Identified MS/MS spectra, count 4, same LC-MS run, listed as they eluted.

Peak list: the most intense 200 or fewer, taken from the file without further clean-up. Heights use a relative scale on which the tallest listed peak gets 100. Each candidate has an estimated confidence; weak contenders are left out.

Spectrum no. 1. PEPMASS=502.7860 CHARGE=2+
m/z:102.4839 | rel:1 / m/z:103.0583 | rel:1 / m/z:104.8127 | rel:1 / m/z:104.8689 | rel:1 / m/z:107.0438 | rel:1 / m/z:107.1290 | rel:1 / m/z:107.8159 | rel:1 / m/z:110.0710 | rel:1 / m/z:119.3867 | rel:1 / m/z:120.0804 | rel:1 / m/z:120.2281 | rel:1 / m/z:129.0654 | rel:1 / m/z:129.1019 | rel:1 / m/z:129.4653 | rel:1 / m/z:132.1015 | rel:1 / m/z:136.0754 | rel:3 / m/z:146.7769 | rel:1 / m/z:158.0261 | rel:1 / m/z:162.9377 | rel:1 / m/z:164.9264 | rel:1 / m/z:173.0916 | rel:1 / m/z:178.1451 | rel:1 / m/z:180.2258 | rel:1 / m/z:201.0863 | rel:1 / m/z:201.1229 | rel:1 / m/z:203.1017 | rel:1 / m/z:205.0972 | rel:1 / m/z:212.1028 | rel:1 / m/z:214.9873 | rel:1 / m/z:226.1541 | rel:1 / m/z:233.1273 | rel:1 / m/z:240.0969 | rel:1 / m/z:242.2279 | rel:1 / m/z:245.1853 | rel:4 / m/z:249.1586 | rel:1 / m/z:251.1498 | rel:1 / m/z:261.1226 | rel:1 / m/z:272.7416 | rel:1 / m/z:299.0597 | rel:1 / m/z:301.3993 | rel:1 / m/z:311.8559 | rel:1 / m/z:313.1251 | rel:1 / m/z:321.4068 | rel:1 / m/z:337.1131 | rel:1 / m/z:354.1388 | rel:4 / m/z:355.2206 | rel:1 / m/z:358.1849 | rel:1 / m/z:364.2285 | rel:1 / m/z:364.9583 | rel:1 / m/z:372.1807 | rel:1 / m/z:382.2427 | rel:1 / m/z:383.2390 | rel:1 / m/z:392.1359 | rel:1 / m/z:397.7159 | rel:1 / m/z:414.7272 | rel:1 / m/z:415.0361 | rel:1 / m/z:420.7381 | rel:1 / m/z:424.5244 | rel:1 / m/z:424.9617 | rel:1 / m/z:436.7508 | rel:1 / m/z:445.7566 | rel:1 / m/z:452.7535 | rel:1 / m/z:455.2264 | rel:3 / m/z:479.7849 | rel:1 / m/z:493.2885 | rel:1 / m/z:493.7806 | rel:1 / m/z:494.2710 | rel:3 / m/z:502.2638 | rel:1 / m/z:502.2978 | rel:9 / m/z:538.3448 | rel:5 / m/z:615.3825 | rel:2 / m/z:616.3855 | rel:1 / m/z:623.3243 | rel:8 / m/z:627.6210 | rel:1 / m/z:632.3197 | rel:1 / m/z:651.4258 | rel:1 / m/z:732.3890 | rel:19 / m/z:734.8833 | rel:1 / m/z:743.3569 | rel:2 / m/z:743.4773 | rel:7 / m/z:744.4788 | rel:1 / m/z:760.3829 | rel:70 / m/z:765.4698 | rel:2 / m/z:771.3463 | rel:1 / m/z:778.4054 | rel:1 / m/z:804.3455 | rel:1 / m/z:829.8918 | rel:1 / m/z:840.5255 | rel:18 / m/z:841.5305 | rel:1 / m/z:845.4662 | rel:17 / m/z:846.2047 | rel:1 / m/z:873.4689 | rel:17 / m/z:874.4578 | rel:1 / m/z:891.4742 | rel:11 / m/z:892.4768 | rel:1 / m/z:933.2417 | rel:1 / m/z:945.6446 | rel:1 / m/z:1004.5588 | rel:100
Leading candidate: [Gln->pyro-Glu]-QQNLRHIL 0.99
Modified residues: cyclisation to pyroglutamate on the N-terminus
Error: +1.1 ppm
Explained intensity: 74%
From protein: RWD domain-containing protein 3 (RWDD3, Q9Y3V2)
Residues: 108-115
Peaks accounted for: prec 1004.5588; b_6 760.3829; a_6 732.3890; a_7 845.4662; b_7 873.4689; b_5 623.3243; y_4 538.3448; y_2 245.1853; b_3 354.1388; prec-NH3 2+ 494.2710; y_6 765.4698; b_6-NH3 743.3569; y_3 382.2427; y_5 651.4258; y_1 132.1015; b_2 240.0969; imm(H) 110.0710; prec-H2O 2+ 493.7806; y_6 2+ 383.2390; a_2 212.1028; b_3-NH3 337.1131; b_6-NH3 2+ 372.1807

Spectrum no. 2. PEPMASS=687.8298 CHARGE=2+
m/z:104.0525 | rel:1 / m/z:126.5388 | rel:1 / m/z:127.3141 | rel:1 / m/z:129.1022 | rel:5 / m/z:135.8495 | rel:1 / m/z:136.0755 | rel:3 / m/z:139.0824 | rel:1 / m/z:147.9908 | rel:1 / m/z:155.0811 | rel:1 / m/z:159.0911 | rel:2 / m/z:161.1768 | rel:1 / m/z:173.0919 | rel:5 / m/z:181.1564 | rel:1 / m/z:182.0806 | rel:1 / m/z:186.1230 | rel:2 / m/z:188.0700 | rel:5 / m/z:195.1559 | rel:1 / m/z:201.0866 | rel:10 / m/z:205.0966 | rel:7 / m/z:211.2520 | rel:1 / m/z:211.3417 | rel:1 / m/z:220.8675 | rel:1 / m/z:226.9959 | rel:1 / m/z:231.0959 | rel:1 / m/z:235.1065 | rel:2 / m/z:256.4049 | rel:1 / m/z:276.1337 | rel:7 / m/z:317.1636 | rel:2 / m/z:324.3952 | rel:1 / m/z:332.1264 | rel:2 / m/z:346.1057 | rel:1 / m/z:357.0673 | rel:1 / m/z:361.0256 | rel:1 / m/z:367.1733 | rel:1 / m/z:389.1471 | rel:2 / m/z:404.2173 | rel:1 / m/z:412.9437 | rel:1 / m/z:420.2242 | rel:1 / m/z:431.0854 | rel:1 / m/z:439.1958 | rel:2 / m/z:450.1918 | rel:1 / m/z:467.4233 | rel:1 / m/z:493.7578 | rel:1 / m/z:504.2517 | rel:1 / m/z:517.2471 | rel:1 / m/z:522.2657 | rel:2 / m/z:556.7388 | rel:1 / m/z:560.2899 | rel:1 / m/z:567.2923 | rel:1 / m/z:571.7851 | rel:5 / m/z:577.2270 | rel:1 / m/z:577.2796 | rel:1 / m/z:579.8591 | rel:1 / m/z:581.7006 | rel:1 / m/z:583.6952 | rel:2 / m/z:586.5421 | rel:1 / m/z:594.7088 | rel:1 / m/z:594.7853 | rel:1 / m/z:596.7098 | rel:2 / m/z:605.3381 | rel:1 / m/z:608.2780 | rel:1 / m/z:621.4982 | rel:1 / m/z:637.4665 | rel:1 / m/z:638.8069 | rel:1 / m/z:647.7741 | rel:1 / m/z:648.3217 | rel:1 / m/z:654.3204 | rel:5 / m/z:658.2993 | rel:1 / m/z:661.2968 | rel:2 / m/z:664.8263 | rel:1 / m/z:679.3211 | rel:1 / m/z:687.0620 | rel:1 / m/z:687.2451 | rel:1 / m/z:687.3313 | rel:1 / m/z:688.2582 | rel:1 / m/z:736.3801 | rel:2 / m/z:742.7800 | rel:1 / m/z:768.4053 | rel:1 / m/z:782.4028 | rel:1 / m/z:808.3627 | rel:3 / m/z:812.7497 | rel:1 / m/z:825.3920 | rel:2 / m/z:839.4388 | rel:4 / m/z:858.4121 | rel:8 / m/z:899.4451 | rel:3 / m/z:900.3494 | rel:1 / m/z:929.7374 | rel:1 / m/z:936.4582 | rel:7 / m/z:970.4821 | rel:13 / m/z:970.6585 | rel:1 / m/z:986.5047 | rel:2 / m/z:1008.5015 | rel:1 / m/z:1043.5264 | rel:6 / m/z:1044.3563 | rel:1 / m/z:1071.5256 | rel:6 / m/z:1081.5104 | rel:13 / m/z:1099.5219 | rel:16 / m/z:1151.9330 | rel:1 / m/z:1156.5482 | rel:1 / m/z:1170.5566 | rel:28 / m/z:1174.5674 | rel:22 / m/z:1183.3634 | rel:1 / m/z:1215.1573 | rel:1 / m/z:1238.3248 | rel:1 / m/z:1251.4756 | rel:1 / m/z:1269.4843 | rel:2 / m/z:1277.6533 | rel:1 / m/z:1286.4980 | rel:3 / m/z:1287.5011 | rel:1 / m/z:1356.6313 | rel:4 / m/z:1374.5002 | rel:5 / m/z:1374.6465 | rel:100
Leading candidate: AEMGKGSFKYAW 0.99
Modified residues: none
Error: +0.9 ppm
Explained intensity: 69%
Peaks accounted for: prec 1374.6465; b_11 1170.5566; y_10 1174.5674; b_10 1099.5219; b_10-H2O 1081.5104; b_2 201.0866; y_7 858.4121; y_2 276.1337; y_1 205.0966; b_9 936.4582; y_9 1043.5264; a_10 1071.5256; a_2 173.0919; imm(Y) 136.0755; b_8 808.3627; y_9 2+ 522.2657; internal SF 235.1065; b_7 661.2968; internal GK 186.1230; y_8 986.5047; imm(W) 159.0911; b_4 389.1471; y_3 439.1958; b_3 332.1264; internal MGK 317.1636; y_8 2+ 493.7578; imm(M) 104.0525; y_10-H2O 1156.5482; y_4 567.2923; b_5 517.2471; internal KGSF 420.2242

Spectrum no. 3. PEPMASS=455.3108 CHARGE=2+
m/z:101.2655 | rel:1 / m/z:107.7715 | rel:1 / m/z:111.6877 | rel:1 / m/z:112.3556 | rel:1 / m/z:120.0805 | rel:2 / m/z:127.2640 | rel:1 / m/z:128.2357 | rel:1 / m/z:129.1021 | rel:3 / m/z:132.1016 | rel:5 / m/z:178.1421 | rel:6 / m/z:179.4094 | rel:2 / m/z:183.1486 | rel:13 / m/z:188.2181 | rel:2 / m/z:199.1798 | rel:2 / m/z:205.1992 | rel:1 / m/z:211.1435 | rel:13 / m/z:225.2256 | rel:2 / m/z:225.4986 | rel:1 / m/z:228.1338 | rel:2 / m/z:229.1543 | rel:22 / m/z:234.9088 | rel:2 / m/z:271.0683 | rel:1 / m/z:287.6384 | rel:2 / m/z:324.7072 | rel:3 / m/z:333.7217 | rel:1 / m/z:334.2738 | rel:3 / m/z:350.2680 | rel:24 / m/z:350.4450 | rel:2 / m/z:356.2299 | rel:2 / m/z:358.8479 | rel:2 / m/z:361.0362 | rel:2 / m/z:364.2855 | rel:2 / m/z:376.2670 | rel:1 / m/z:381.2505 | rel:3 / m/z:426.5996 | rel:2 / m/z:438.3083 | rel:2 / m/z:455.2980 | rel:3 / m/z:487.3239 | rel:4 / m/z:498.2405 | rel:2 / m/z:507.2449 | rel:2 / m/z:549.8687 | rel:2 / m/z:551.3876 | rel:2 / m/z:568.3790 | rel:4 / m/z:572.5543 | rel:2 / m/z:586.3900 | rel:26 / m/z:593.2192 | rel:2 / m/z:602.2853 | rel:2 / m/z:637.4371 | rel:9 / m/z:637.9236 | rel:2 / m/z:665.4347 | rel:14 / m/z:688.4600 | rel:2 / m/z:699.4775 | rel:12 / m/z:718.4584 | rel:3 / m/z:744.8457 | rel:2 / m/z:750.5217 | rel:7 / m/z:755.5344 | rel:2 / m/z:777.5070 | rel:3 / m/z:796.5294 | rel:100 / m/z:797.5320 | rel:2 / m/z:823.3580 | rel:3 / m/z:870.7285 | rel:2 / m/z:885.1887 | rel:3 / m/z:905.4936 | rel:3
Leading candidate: LPIVKNLL 0.99
Modified residues: none
Error: +1.3 ppm
Explained intensity: 61%
From protein: Ankyrin-1 (ANK1, P16157)
Residues: 417-424
Peaks accounted for: y_7 796.5294; y_5 586.3900; b_6 665.4347; b_2 211.1435; a_2 183.1486; y_6 699.4775; a_6 637.4371; y_1 132.1016; y_4 487.3239; internal IVKN 455.2980; b_7-NH3 2+ 381.2505; b_6-NH3 2+ 324.7072; b_5 551.3876; internal NL 228.1338; internal PIVK 438.3083; internal KNL 356.2299; y_7 isotope 797.5320

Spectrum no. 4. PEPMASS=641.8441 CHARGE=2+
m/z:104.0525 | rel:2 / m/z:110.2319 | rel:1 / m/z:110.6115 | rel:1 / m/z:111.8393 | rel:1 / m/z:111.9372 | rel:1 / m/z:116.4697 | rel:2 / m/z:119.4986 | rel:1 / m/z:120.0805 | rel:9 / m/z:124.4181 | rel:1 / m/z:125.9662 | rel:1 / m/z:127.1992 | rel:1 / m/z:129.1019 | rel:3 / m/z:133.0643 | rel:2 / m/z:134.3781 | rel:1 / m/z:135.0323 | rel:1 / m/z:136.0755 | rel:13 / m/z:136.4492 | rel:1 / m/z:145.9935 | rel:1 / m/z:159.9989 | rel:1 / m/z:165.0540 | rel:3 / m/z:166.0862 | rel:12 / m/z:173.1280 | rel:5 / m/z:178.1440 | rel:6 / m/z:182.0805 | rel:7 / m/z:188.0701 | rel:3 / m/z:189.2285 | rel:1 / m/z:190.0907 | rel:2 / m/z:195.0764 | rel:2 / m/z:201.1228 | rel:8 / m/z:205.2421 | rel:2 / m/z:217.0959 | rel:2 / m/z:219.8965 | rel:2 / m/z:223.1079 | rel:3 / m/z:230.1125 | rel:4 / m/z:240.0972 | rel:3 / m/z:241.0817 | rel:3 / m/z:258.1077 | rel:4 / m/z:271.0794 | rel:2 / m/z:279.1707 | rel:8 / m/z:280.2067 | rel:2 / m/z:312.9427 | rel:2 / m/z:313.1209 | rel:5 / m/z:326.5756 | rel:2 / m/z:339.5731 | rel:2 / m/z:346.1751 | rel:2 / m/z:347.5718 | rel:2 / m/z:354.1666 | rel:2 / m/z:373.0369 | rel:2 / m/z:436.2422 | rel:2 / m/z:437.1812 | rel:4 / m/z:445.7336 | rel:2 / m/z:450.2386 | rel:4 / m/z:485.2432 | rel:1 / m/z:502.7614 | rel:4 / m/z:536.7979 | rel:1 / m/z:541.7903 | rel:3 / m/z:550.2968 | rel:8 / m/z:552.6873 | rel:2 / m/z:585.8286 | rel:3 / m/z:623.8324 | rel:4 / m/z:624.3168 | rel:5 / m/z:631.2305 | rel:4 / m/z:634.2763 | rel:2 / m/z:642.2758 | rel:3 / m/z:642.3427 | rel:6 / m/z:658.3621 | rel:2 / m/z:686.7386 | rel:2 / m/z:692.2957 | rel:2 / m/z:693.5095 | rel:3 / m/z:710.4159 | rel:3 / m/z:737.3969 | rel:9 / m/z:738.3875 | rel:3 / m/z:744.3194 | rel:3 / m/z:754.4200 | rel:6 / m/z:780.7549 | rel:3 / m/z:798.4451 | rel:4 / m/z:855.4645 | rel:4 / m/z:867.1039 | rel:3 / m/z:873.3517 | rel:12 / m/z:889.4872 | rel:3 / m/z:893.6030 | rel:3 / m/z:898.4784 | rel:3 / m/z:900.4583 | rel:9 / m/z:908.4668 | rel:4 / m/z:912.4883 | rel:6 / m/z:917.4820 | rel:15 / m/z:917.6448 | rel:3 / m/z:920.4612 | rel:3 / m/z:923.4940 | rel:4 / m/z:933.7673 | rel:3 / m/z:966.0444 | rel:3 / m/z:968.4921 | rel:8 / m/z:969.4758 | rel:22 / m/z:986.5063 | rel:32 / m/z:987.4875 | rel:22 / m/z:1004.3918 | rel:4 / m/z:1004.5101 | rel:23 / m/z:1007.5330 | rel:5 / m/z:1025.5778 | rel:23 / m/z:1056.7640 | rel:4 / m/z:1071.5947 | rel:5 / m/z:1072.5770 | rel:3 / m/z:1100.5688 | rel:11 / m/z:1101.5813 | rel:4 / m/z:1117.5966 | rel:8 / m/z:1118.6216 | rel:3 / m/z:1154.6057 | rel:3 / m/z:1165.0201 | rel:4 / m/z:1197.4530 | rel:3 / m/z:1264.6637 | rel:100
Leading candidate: QELNRLYSLF 0.99
Modified residues: none
Error: +1.5 ppm
Explained intensity: 44%
From protein: Phospholipase DDHD1 (DDHD1, Q8NEL9)
Residues: 508-517
Peaks accounted for: b_8-H2O 986.5063; b_8 1004.5101; y_8 1025.5778; b_8-NH3 987.4875; b_7 917.4820; imm(Y) 136.0755; y_1 166.0862; b_9-NH3 1100.5688; b_7-NH3 900.4583; b_6-NH3 737.3969; imm(F) 120.0805; y_2 279.1707; b_9 1117.5966; internal SL 201.1228; b_9-H2O 2+ 550.2968; y_7 912.4883; b_6 754.4200; b_5-NH3 624.3168; internal SL-CO 173.1280; b_2 258.1077; b_9-NH3 isotope 1101.5813; y_6 798.4451; b_8 2+ 502.7614; a_2 230.1125; b_7-H2O 2+ 450.2386; a_7 889.4872; b_2-H2O 240.0972; y_9 1154.6057; b_2-NH3 241.0817; b_3-NH3 354.1666

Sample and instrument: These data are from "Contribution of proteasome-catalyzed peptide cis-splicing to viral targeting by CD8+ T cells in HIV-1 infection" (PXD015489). The analysed material came from Homo sapiens. The study asks whether proteasome-catalyzed peptide cis-splicing generates HLA class I-bound HIV-1 epitopes on infected cells. HLA-I peptides were immunoprecipitated from HIV-1-infected and uninfected human cell lines (C8166 T cells and CD4.221 single HLA allele transfectants) and sequenced de novo by LC-MS/MS to find spliced viral peptides. Recorded for this sample: strain: C8166; material: T cell line cells; treatment: HIV-1 IIIB infection; extract: HLA class I-bound peptides (W6/32 immunoprecipitation). The experiment did not involve protease digestion of the sample. Instrument | Orbitrap Fusion Lumos.